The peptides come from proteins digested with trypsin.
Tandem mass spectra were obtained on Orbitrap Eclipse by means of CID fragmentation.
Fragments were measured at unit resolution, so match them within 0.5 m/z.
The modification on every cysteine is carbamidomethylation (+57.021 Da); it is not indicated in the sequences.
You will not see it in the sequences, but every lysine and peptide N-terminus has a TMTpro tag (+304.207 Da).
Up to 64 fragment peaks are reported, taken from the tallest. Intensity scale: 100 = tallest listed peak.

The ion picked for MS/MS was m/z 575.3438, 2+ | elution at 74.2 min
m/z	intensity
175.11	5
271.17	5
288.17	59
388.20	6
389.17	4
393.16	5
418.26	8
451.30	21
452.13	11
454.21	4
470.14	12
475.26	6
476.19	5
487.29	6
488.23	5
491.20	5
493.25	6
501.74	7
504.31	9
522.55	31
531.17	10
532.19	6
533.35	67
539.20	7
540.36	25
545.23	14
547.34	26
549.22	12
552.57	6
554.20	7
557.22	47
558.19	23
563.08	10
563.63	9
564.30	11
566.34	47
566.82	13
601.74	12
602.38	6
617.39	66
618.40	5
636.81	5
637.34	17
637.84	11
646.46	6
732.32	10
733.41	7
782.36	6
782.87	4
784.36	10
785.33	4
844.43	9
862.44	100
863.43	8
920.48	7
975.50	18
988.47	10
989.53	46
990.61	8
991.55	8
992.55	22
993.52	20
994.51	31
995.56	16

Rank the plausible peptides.
LDLSELR (high)

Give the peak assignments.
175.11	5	y1
271.17	5	y2-17
288.17	59	y2
388.20	6	none
389.17	4	none
393.16	5	none
418.26	8	b1
451.30	21	none
452.13	11	none
454.21	4	none
470.14	12	none
475.26	6	none
476.19	5	none
487.29	6	y4-17
488.23	5	none
491.20	5	none
493.25	6	none
501.74	7	none
504.31	9	y4
522.55	31	none
531.17	10	none
532.19	6	none
533.35	67	b2
539.20	7	none
540.36	25	none
545.23	14	none
547.34	26	none
549.22	12	none
552.57	6	none
554.20	7	none
557.22	47	none
558.19	23	none
563.08	10	none
563.63	9	none
564.30	11	none
566.34	47	precursor-18(2+)
566.82	13	none
601.74	12	none
602.38	6	none
617.39	66	y5
618.40	5	none
636.81	5	none
637.34	17	none
637.84	11	none
646.46	6	b3
732.32	10	y6
733.41	7	b4
782.36	6	none
782.87	4	none
784.36	10	none
785.33	4	none
844.43	9	b5-18
862.44	100	b5
863.43	8	b5 13C
920.48	7	none
975.50	18	b6
988.47	10	none
989.53	46	none
990.61	8	none
991.55	8	none
992.55	22	none
993.52	20	none
994.51	31	none
995.56	16	none

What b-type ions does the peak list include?
b1, b2, b3, b4, b5 and b6.